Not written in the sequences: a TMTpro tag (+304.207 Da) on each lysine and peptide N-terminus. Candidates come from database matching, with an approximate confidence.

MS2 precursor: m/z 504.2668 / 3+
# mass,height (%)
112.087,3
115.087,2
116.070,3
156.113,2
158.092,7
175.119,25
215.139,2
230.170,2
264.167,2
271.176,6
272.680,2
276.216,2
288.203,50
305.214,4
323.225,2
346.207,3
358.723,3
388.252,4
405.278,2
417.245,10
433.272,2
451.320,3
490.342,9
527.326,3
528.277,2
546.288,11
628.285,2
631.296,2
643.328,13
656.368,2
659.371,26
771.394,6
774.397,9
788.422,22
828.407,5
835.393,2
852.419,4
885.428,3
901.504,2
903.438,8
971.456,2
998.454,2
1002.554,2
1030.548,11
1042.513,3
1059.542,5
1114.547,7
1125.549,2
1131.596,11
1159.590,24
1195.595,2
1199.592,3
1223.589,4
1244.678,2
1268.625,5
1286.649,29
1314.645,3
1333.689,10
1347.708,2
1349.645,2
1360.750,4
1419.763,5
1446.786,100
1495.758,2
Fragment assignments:
mz,ion
288.203,y_2
659.371,y_5
175.119,y_1
1159.590,b_7-CH4SO
788.422,b_4-CH4SO
1030.548,b_6-CH4SO
546.288,y_4
417.245,y_3
774.397,y_6
903.438,y_7
158.092,y_1-NH3
271.176,y_2-NH3
1059.542,y_8
1223.589,b_7
305.214,intact tag
852.419,b_4
112.087,R-NH3 immonium
885.428,y_7-H2O
1042.513,y_8-NH3
901.504,b_5-CH4SO
528.277,y_4-H2O
835.393,b_4-NH3
1195.595,a_7
Peptide candidates: {"M(ox)REDLEELR": "99%"}
Mass error: +0.3 ppm
Matched intensity: 47%
Backbone bonds with an ion: 8 of 8
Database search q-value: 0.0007
Taxon: Mus musculus

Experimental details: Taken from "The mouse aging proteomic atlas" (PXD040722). Taxonomy: Mus musculus. Sample conditions: strain: C57BL/6J; genotype: wild type; mixed in run: ages 6, 15, 24 and 30 months. enzyme=trypsin. Acquisition instrument: Orbitrap Fusion Lumos.